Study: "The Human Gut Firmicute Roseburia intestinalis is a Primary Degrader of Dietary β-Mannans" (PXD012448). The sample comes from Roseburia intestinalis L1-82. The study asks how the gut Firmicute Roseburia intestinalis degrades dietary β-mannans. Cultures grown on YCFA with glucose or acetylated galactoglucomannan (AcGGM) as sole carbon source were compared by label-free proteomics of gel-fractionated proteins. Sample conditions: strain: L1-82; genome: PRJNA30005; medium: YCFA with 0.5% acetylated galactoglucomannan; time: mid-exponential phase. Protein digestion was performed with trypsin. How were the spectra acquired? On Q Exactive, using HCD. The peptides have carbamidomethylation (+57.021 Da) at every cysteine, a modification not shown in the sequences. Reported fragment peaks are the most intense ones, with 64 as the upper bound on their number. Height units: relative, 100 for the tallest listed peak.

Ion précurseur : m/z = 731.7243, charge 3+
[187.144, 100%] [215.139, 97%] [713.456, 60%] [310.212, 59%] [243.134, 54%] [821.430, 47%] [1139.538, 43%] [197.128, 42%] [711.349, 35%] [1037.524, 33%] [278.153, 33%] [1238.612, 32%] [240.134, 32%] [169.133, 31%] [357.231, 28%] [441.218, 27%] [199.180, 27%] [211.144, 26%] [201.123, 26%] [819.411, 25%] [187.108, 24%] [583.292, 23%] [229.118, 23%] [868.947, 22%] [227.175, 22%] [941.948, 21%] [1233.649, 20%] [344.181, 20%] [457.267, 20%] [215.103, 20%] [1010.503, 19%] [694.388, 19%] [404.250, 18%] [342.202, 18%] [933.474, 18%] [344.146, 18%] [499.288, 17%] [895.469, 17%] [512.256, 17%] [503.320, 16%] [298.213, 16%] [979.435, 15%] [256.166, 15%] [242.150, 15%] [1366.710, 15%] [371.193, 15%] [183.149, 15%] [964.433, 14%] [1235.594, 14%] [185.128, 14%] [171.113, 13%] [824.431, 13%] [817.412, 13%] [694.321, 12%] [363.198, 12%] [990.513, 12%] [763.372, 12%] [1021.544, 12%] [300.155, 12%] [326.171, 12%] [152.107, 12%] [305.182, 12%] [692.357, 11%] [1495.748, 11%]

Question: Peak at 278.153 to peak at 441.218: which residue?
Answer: The gap equals 163.065 and corresponds to tyrosine (Y), which has a residue mass of 163.063.

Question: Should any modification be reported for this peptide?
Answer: No, there is none to report.

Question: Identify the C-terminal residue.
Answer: Lysine, i.e. K.

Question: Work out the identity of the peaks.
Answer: 278.153 [y2]; 441.218 [y3]; 512.256 [y4]; 583.292 [y5]; 711.349 [y6]; 824.431 [y7]; 895.469 [y8]; 1010.503 [y9]; 1139.538 [y10]; 1238.612 [y11]; 1366.710 [y12]; 1495.748 [y13]; 819.411 [y15++]; 868.947 [y16++]; 933.474 [y17++]; 215.139 [b2]; 457.267 [b4]; 694.321 [y6-NH3]; 197.128 [b2-H2O]; 310.212 [b3-H2O]; 187.144 [a2]; 171.113 [internal VA]; 185.128 [internal AI]; 201.123 [internal EV-CO]; 229.118 [internal EV]; 242.150 [internal IQ]; 243.134 [internal IE]; 300.155 [internal EVA]; 326.171 [internal TIE-H2O]; 342.202 [internal IEV]; 344.146 [internal VED]; 344.181 [internal TIE]; 371.193 [internal EVAA]

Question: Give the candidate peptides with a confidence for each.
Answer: {"LTIEVAAEKVEDAIQAAYMK": "99%"}

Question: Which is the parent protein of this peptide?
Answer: Trigger factor (tig, C7GE02), residues 15 to 34.

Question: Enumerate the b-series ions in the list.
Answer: b2 and b4.